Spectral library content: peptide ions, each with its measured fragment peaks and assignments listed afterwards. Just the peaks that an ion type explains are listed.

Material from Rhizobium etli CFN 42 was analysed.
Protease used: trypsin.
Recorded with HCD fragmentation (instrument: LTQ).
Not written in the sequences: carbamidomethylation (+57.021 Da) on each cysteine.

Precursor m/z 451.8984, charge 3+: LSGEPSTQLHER
(117.066 3) int. SG-CO
(145.061 10) int. SG
(157.098 7) int. PS-CO
(159.077 8) int. GE-CO
(167.082 3) int. PS-H2O
(173.129 24) a2
(175.120 17) y1
(183.114 3) b2-H2O
(185.093 9) int. PS
(187.072 10) int. GE
(201.124 15) b2
(227.103 2) int. EP
(240.135 9) b3-H2O
(274.104 9) int. SGE
(304.163 10) y2
(359.194 3) a4
(383.205 10) y6-H2O 2+
(387.186 2) b4
(392.210 7) y6 2+
(414.200 5) int. PSTQ
(426.720 2) y7-H2O 2+
(435.726 10) y7 2+
(441.222 25) y3
(475.248 8) y8-H2O 2+
(475.743 7) y8-NH3 2+
(484.253 100) y8 2+
(527.285 2) int. PSTQL
(539.769 9) y9-H2O 2+
(554.307 22) y4
(620.802 5) y11 2+
(664.351 3) y5-H2O
(665.341 4) y5-NH3
(682.365 17) y5
(783.414 29) y6
(852.434 3) y7-H2O
(853.424 4) y7-NH3
(870.446 44) y7
(949.487 3) y8-H2O
(950.476 4) y8-NH3
(967.499 64) y8
Est. probability: 99%